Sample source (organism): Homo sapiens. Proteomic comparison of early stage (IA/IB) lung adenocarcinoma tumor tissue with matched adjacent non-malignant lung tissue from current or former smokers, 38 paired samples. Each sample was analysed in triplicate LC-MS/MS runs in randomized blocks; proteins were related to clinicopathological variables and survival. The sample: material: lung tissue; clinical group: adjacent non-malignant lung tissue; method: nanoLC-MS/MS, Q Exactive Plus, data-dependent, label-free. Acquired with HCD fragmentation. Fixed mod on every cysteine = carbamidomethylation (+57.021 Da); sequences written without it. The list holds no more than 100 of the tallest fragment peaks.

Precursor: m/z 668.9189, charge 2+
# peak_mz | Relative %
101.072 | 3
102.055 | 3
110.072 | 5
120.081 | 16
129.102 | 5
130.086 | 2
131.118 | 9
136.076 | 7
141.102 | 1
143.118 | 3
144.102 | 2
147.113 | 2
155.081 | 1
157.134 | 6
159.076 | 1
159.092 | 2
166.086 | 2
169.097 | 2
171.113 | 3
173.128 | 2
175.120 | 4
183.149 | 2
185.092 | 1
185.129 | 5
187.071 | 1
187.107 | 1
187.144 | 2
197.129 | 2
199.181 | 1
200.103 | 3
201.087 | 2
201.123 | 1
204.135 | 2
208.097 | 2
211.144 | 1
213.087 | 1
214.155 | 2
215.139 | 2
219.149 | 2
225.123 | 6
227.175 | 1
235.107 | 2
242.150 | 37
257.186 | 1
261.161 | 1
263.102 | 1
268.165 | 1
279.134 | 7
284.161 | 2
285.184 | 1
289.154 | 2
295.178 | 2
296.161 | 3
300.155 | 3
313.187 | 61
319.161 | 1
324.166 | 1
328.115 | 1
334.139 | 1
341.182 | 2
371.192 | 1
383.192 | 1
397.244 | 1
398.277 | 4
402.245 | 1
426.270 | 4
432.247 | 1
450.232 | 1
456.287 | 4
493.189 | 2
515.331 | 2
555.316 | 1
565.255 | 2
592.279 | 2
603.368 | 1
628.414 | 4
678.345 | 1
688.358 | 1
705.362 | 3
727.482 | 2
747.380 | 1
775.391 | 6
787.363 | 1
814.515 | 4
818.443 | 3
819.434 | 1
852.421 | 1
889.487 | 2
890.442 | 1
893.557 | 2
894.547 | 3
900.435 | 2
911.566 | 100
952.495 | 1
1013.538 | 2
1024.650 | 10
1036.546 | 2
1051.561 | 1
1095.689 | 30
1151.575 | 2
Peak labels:
101.07 imm(Q)
157.13 internal-AL-CO
169.10 internal-SV-H2O
175.12 y1
183.15 internal-LP-CO
185.09 internal-PS
185.13 internal-AL
187.11 internal-SV
199.18 internal-LI-CO
200.10 internal-QA
211.14 internal-LP
214.16 a2
225.12 b2-NH3
227.18 internal-LI
242.15 b2
284.16 internal-PSV
295.18 b3-H2O
296.16 b3-NH3
313.19 b3
397.24 internal-LPSV
398.28 a4
402.25 y3
426.27 b4
456.29 y8^2
515.33 y4
603.37 y11-H2O^2
628.41 y5
727.48 y6
814.52 y7
893.56 y8-H2O
894.55 y8-NH3
911.57 y8
1024.65 y9
1095.69 y10
Sequences that fit: {"IQALPSVLINIR": 0.99}
Chemical formula: C61H109N17O16
Precursor mass error: -0.4 ppm
Matched intensity: 68%
Backbone bonds with an ion: 9 of 11
From protein: Basement membrane-specific heparan sulfate proteoglycan core protein (HSPG2, P98160)
Residues: 3483-3494
Species: Homo sapiens
Neutral mass: 1335.823 Da